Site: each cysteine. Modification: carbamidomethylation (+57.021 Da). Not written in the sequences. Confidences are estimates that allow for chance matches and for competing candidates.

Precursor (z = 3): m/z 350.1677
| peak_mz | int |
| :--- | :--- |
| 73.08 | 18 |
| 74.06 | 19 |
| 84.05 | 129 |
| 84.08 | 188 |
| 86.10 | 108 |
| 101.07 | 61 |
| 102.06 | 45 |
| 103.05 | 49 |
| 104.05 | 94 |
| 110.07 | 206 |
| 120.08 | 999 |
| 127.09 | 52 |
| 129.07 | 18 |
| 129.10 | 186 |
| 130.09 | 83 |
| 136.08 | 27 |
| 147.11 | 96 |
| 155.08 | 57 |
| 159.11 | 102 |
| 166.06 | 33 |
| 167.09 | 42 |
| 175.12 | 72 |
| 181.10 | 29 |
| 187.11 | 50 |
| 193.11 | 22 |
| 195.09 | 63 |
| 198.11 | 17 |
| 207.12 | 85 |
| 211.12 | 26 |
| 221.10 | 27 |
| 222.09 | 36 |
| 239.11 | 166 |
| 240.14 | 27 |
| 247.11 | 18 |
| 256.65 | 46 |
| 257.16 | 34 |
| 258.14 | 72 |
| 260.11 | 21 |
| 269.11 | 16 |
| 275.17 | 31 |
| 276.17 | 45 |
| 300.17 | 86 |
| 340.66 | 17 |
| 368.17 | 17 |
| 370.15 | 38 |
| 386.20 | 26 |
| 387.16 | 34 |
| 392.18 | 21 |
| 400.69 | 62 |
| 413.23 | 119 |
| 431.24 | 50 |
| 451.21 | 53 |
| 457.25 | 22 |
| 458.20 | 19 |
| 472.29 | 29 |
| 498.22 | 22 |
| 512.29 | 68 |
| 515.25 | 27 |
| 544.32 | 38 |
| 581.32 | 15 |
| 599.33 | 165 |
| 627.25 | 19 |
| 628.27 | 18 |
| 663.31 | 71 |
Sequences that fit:
  FTHMQEQK | 99%
Modifications: none
Calculated mass: 1047.4808 Da
Error: +0.5 ppm
Matched intensity: 62%
Cleavages seen: 5 of 7
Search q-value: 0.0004
Order not shown by the fragments: M4-E6
Explained peaks: y1 (147.11), y1++ (74.06), y2 (275.17), y5 (663.31), y6++ (400.69), y7++ (451.21), y1-H2O (129.10), y1-NH3 (130.09), y2-H2O (257.16), y2-NH3 (258.14), y3-H2O (386.20), y4-NH3 (515.25), y6-NH3++ (392.18), b3-H2O (368.17), TH-CO internal (211.12), TH-H2O internal (221.10), TH internal (239.11), MQ internal (260.11), HM internal (269.11), THM internal (370.15), THMQ internal (498.22), immonium E-H2O (84.05), immonium K-NH3 (84.08), immonium Q (101.07), immonium E (102.06), immonium M (104.05), immonium H (110.07), immonium F (120.08)

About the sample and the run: The peptides come from proteins digested with trypsin. Fragmentation | HCD.